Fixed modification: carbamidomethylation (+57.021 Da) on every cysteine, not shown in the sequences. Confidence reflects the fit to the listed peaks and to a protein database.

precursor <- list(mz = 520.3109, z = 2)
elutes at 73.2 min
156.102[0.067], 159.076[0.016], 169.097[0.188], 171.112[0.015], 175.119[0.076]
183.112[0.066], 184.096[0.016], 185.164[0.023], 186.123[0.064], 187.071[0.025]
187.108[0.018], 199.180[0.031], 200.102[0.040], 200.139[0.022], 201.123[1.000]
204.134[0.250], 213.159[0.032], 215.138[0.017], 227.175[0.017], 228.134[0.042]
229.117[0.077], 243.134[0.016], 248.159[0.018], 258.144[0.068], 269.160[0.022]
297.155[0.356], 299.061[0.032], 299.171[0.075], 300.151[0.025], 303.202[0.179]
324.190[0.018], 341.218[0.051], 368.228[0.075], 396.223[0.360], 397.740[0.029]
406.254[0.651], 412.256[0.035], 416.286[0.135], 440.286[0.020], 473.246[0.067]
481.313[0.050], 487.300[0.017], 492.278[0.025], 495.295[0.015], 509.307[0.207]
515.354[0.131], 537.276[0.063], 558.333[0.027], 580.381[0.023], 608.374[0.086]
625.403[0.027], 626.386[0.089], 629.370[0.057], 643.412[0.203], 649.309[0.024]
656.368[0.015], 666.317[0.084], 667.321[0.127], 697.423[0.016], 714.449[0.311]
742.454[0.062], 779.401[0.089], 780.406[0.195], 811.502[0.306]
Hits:
* DIPAQVIVGK, 0.99
Modified residues: none | Theoretical neutral mass: 1038.6073 Da | Matched intensity: 76% | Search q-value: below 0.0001 | Observed mass: 1038.607 Da
Peak identities: y2 +GK (204.13) | y3 +V (303.20) | y4 +I (416.29) | y5 +V (515.35) | y6 +Q (643.41) | y7 +A (714.45) | y8 +P (811.50) | y8++ (406.25) | b2 +DI (229.12) | y2-H2O (186.12) | y2-NH3 (187.11) | y6-NH3 (626.39) | y7-NH3 (697.42) | y8-NH3++ (397.74) | a2 (201.12) | internal PA (169.10) | internal VI-CO (185.16) | internal AQ (200.10) | internal QV-CO (200.14) | internal VI (213.16) | internal QV (228.13) | internal PAQ (297.16) | internal AQV (299.17) | internal QVI (341.22) | internal PAQV (396.22) | internal AQVI (412.26) | internal QVIV (440.29) | internal PAQVI (509.31) | internal PAQVIV (608.37)
Likely co-fragmented peptide: DAILAAGGVVR (2+, m/z 521.31): y1 (175.12) | b2 (187.07) | y5 (487.30) | y6 (558.33) | y7 (629.37) | y8 (742.45)

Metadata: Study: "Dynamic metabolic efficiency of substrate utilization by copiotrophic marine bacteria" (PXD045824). The study covers Alteromonas macleodii and Ruegeria pomeroyi DSS-3. Experimental condition: strain: DSS-3; material: cells; medium: acetate. The protease here was trypsin. What were the spectra measured on? Orbitrap Fusion.